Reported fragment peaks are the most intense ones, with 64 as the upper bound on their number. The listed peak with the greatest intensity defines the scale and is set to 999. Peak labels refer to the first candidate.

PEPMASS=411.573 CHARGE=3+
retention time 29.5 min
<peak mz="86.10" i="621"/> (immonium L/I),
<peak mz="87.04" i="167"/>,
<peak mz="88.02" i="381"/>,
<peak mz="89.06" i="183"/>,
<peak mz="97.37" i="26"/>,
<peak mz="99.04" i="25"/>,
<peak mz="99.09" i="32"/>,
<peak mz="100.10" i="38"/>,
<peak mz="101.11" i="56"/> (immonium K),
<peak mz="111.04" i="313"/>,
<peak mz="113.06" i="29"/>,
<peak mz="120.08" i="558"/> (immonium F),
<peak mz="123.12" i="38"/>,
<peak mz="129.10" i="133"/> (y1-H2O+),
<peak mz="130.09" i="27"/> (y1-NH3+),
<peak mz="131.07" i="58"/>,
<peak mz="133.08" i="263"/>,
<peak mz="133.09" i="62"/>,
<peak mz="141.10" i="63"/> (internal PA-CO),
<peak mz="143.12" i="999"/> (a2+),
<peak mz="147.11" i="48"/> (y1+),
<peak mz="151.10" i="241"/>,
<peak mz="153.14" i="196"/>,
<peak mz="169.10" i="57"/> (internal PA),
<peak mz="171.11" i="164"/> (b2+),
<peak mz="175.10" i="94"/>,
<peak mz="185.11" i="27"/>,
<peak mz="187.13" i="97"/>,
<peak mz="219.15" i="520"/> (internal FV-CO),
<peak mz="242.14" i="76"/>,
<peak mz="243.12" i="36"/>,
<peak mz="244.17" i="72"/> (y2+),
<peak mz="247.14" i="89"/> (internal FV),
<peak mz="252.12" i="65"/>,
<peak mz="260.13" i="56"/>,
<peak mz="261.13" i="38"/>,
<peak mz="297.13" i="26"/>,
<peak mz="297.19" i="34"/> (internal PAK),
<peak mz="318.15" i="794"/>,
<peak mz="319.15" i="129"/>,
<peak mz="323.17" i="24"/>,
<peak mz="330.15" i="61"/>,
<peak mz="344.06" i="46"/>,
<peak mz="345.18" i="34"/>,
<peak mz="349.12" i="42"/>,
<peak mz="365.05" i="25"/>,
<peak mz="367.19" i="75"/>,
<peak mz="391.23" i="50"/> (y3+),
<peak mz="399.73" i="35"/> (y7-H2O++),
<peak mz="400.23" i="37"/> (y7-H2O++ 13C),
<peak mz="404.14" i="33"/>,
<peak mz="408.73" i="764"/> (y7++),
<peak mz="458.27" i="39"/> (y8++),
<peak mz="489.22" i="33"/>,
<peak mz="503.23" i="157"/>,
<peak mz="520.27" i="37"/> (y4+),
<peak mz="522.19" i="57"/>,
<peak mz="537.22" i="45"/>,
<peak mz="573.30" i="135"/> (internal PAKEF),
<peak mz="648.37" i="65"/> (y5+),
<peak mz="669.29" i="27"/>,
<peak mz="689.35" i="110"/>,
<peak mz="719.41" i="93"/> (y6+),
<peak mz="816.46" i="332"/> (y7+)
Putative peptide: GLFVPAKEFPK, 99%
Mods: none; Intensity explained: 54%; Backbone bonds with an ion: 9 of 10; Protein: Threonine synthase-like 1 (THNSL1, Q8IYQ7); Position in protein: 264-274; Neutral mass: 1231.697 Da; Residues the ladder does not order: G1-L2

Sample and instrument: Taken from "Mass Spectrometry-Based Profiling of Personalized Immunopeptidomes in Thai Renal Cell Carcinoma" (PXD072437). Species of origin: Homo sapiens. Experimental condition: material: kidney tumour tissue; clinical group: renal cell carcinoma; extract: HLA class I immunopeptides (W6/32 immunoprecipitation); fraction: 4. Note that the peptides were measured with no protease digestion. The peptides were measured on Q Exactive HF.